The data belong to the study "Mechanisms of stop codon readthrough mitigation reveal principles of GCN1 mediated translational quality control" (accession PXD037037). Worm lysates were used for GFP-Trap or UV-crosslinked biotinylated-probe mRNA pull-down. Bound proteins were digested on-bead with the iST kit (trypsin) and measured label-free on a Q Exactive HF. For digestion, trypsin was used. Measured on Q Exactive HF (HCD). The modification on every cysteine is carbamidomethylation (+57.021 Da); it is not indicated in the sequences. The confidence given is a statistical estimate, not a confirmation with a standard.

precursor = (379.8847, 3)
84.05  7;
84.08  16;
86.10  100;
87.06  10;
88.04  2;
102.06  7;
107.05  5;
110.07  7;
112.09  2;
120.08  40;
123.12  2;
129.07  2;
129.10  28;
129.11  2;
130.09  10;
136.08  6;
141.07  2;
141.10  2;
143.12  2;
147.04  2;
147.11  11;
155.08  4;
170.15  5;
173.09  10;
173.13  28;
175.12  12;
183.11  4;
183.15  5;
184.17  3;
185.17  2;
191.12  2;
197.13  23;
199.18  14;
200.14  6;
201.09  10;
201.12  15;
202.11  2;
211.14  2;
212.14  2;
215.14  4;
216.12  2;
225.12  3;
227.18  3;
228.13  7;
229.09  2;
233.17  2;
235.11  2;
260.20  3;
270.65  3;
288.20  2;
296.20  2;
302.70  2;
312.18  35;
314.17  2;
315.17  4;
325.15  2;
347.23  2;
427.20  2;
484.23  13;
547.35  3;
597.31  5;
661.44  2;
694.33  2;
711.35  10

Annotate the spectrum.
{"175.12": "y1 +R", "312.18": "y2 +H", "427.20": "y3 +D", "484.23": "y4 +G", "597.31": "y5 +I", "711.35": "y6 +N", "227.18": "b2 +IL", "694.33": "y6-NH3", "296.20": "b3-H2O", "199.18": "a2", "315.17": "int SLN", "86.10": "imm(L/I)", "87.06": "imm(N)", "88.04": "imm(D)", "110.07": "imm(H)", "112.09": "imm(R-NH3)", "129.11": "imm(R)"}

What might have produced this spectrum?
ILSLNIGDHR
Reliability: firm

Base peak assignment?
The signal at m/z 86.10 corresponds to imm(L/I), namely the immonium ion of leucine or isoleucine.

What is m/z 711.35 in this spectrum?
At m/z 711.35: y6, corresponding to the last 6 residues (NIGDHR), charge 1+.

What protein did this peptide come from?
Tripeptidyl-peptidase 2 (tpp-2, Q09541, Caenorhabditis elegans), residues 341 to 350.

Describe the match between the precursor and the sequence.
Expected m/z 379.8840; deviation +1.8 ppm.